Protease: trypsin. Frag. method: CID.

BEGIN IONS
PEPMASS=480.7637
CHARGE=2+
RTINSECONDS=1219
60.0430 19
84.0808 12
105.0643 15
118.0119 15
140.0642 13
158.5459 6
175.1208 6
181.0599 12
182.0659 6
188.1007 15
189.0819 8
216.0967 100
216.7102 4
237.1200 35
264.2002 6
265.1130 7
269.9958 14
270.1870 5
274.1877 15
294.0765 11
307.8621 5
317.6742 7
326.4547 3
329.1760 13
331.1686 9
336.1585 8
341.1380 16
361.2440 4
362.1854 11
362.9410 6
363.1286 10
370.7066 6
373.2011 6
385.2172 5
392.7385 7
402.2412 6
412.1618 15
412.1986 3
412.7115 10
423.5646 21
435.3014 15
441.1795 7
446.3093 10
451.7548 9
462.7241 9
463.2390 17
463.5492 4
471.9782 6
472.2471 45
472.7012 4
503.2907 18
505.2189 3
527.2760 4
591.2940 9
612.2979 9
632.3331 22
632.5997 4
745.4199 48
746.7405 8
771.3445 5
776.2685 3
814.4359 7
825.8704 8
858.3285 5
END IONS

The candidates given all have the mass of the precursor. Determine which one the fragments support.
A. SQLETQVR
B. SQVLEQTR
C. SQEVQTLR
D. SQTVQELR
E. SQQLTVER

Choice A, SQLETQVR. Count of matched b and y ions: 8 for A, 3 for B, 3 for C, 3 for D and 3 for E.

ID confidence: very likely, 90%
Ion assignments: [(60.0430, "a1"), (175.1208, "y1"), (188.1007, "a2"), (216.0967, "b2"), (274.1877, "y2"), (329.1760, "b3"), (385.2172, "y3-NH3"), (402.2412, "y3"), (472.2471, "parent-NH3++"), (503.2907, "y4"), (632.3331, "y5"), (745.4199, "y6")]